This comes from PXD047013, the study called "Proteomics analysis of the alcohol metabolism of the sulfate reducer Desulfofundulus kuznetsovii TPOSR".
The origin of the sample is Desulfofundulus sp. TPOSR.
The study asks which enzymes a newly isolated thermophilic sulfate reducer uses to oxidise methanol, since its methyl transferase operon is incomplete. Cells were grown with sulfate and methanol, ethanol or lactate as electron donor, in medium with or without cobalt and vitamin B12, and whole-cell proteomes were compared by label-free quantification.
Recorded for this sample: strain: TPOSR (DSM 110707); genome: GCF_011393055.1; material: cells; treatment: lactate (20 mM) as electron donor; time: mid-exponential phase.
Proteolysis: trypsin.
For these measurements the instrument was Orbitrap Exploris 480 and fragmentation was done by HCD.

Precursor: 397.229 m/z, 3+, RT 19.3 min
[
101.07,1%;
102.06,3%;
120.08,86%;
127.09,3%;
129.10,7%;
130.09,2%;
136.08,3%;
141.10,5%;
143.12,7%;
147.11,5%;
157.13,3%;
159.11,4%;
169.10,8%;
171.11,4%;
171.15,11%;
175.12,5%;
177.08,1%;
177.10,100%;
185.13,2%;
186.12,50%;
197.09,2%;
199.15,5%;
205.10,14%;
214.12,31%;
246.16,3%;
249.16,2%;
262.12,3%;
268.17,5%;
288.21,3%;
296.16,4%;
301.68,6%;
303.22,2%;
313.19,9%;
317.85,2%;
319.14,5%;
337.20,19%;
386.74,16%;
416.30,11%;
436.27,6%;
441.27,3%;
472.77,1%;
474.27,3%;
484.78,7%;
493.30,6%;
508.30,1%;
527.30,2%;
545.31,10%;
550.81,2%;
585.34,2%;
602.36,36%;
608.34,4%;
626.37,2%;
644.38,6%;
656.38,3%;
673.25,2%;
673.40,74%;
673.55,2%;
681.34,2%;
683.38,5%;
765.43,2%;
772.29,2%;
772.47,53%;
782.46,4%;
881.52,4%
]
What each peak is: 147.11 -> y1 | 303.22 -> y2 | 416.30 -> y3 | 602.36 -> y5 | 301.68 -> y5^2 | 673.40 -> y6 | 337.20 -> y6^2 | 772.47 -> y7 | 386.74 -> y7^2 | 436.27 -> y8^2 | 493.30 -> y9^2 | 205.10 -> b2 | 319.14 -> b3 | 129.10 -> y1-18 | 130.09 -> y1-17 | 585.34 -> y5-17 | 656.38 -> y6-17 | 484.78 -> y9-17^2 | 177.10 -> a2 | 143.12 -> internal VA-28 | 171.11 -> internal VA | 171.15 -> internal VV-28 | 186.12 -> internal NV-28 | 199.15 -> internal VV | 214.12 -> internal NV | 262.12 -> internal FN | 313.19 -> internal NVV | 102.06 -> imm. E | 120.08 -> imm. F
Hits:
1. GFNVVAGEIRK [confident]
Mods: none
Monoisotopic mass: 1188.6615 Da
Explained intensity: 84%
Cleavages seen: 8 of 10
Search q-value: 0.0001
Precursor neutral mass: 1188.665 Da